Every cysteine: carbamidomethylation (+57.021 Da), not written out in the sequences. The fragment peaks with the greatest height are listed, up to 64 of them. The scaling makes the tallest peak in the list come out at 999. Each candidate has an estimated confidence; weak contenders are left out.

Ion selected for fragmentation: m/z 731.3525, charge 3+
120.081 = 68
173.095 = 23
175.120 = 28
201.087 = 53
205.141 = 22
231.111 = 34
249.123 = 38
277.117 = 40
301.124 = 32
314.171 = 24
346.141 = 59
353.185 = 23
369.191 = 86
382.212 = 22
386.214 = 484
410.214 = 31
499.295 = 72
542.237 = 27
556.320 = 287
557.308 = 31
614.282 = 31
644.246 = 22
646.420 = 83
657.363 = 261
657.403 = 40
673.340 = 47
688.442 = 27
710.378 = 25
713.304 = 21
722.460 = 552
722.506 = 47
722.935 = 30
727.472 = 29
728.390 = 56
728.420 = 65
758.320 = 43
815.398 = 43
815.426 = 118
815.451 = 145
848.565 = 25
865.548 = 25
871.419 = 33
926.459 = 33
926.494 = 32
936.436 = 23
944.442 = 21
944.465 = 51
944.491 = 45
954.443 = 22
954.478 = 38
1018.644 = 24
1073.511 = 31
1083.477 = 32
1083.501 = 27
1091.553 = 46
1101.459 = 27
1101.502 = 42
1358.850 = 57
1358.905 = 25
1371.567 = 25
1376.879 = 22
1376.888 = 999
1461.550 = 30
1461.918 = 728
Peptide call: EALGGADSGLTEFESATGIPNR (confidence 99%)
Modifications: none
Chemical formula: C92H146N26O36
Theoretical neutral mass: 2191.0393 Da
Error: -1.7 ppm
Bond coverage: 13 of 21
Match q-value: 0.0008
Precursor neutral mass: 2191.036 Da
Order taken from the database: E1-A2, G4-D7, S8-G9, T11-E12, S15-A16, P20-N21
Peak assignments:
* 175.120 = y1 +R
* 386.214 = y3 +PN
* 499.295 = y4 +I
* 556.320 = y5 +G
* 657.363 = y6 +T
* 815.426 = y8 +SA
* 944.491 = y9 +E
* 1091.553 = y10 +F
* 201.087 = b2 +EA
* 314.171 = b3 +L
* 614.282 = b7
* 758.320 = b9 +SG
* 871.419 = b10 +L
* 1101.502 = b12 +TE
* 369.191 = y3-NH3
* 926.459 = y9-H2O
* 353.185 = b4-H2O
* 954.443 = b11-H2O
* 1083.501 = b12-H2O
* 173.095 = a2
* 1073.511 = a12
* 120.081 = imm. F

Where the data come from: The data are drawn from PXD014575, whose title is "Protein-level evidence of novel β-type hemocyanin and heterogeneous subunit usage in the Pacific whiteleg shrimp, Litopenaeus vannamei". The specimen is from Penaeus vannamei. Sample details: material: hemolymph. Digestion was done with trypsin. The spectra were recorded on TripleTOF 5600.